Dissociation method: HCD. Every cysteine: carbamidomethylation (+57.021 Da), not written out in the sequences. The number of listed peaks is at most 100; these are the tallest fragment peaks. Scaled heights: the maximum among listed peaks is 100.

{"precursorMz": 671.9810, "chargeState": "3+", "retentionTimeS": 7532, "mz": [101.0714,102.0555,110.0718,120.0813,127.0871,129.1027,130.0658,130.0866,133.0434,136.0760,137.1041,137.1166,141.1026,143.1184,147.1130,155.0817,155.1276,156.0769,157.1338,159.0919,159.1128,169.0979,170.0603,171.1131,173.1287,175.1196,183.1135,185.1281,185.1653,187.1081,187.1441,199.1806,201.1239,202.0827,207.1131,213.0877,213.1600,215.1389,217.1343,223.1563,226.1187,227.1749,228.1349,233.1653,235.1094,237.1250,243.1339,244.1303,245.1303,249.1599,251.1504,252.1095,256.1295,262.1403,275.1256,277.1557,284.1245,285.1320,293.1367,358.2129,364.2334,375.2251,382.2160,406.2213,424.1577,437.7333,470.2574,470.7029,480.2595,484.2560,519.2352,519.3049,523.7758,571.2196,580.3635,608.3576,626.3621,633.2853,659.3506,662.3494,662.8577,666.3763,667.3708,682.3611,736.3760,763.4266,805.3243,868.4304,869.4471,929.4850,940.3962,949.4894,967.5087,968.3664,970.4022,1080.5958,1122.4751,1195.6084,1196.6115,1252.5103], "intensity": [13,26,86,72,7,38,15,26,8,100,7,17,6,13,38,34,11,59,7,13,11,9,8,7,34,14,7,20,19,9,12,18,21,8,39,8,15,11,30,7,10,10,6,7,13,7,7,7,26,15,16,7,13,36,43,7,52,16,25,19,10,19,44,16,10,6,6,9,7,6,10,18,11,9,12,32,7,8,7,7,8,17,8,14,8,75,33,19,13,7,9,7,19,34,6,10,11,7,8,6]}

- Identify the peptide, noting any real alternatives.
  AYFHNGDYPGEPFILHH
Match confidence: confident, 99%

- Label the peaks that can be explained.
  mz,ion
102.0555,immonium E
110.0718,immonium H
120.0813,immonium F
136.0760,immonium Y
156.0769,y1
207.1131,a2
235.1094,b2
275.1256,y2-H2O
284.1245,int. PGE
293.1367,y2
358.2129,int. PFI
364.2334,int. ILH
382.2160,y6++
406.2213,y3
424.1577,int. HNGD
437.7333,y7-H2O++
519.2352,b4
519.3049,y4
523.7758,y9++
608.3576,int. PFILH
633.2853,b5
666.3763,y5
763.4266,y6
805.3243,b7
949.4894,y8
1122.4751,b10

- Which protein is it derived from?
  Receptor-type tyrosine-protein phosphatase C (PTPRC, P08575), residues 554 to 570.

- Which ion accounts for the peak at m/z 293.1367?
  That's y2 at m/z 293.1367, in other words the last 2 residues (HH), charge 1+.

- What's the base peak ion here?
  At m/z 136.0760 the ion is immonium Y, which denotes the immonium ion of tyrosine.

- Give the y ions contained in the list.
  y1, y2, y3, y4, y5, y6, y8 and y9.